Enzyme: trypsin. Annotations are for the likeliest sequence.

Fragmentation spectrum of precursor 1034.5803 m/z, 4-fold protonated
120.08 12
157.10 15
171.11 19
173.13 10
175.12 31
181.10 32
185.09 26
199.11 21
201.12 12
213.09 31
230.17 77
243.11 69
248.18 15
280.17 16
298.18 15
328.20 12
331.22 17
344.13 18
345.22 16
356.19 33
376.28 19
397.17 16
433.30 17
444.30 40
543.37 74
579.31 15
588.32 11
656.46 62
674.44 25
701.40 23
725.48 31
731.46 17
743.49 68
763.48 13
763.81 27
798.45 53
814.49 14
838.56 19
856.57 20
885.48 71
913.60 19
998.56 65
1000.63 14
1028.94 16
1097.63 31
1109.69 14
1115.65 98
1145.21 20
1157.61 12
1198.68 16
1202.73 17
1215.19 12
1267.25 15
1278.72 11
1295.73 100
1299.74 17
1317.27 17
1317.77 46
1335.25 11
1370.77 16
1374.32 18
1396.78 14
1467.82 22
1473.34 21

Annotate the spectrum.
175.12 -> y1, 345.22 -> y3, 798.45 -> y7, 885.48 -> y8, 998.56 -> y9, 1097.63 -> y10, 1198.68 -> y11, 1295.73 -> y12, 1467.82 -> y14, 331.22 -> b1, 444.30 -> b2, 543.37 -> b3, 656.46 -> b4, 743.49 -> b5, 856.57 -> b6, 913.60 -> b7, 1000.63 -> b8, 1115.65 -> b9, 1299.74 -> b11, 1396.78 -> b12, 328.20 -> y3-NH3, 725.48 -> b5-H2O, 838.56 -> b6-H2O, 157.10 -> internal-PS-CO, 171.11 -> internal-LG, 173.13 -> internal-LS-CO, 181.10 -> internal-TP-H2O, 185.09 -> internal-PS, 199.11 -> internal-TP, 201.12 -> internal-LS, 213.09 -> internal-DP, 280.17 -> internal-PTV-H2O, 298.18 -> internal-PTV, 344.13 -> internal-PDM, 397.17 -> internal-DPSP, 588.32 -> internal-DK(tmt)D, 701.40 -> internal-LDK(tmt)D, 230.17 -> tag ion

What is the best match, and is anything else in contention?
1. (tmt)-TLVLSLGSDPSPDMLLDK(tmt)DLVATPTVISPNLEAVR	secure

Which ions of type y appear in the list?
y1, y3, y7, y8, y9, y10, y11, y12 and y14.

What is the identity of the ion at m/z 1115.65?
For m/z 1115.65, the assignment is b9: the first 9 residues (TLVLSLGSD), charge 1+.

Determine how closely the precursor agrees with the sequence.
Theory gives m/z 1034.5799; the error is then +0.4 ppm.

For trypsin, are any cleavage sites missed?
1, on the C-terminal side of K18.